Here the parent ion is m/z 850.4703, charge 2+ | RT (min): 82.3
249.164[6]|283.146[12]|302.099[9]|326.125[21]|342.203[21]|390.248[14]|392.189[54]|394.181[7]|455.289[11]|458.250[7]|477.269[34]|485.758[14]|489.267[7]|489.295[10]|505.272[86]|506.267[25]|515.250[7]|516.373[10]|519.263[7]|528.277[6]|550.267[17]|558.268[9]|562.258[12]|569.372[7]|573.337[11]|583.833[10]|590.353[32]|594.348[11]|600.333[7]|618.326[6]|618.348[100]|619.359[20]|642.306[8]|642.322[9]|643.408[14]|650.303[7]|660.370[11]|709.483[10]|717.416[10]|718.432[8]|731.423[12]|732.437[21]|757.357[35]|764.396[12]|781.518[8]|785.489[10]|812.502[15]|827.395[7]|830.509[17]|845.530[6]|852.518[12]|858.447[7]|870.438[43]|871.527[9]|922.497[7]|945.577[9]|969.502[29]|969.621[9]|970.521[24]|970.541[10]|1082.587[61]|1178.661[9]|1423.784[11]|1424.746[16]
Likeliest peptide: YIDLLLVLDNAFYK [99%]
Modifications: none
Chemical formula: C83H126N16O22
Theoretical neutral mass: 1698.9233 Da
Share of listed intensity explained: 55%
Bond coverage: 9 of 13
Protein's organism: Bos taurus
Residues the ladder does not order: Y1-I2, A11-K14
Assigned peaks:
- 249.164: a(2)
- 342.203: IDL internal
- 392.189: b(3)
- 455.289: IDLL internal
- 477.269: a(4)
- 505.272: b(4)
- 528.277: y(4)
- 590.353: a(5)
- 600.333: b(5)-H2O
- 618.348: b(5)
- 642.322: y(5)
- 731.423: b(6)
- 757.357: y(6)
- 812.502: b(7)-H2O
- 830.509: b(7)
- 870.438: y(7)
- 969.502: y(8)
- 1082.587: y(9)
- 1178.661: y(10)-NH3
- 1423.784: y(12)

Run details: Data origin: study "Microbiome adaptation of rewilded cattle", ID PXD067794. In terms of species, the sample is from Bos taurus. Sample conditions: material: feces; setting: rewilded free-ranging herd, forest and coastal foraging; extract: microbial cell protein, in-gel tryptic digest. The protease used was trypsin. Instrument of acquisition: timsTOF Pro.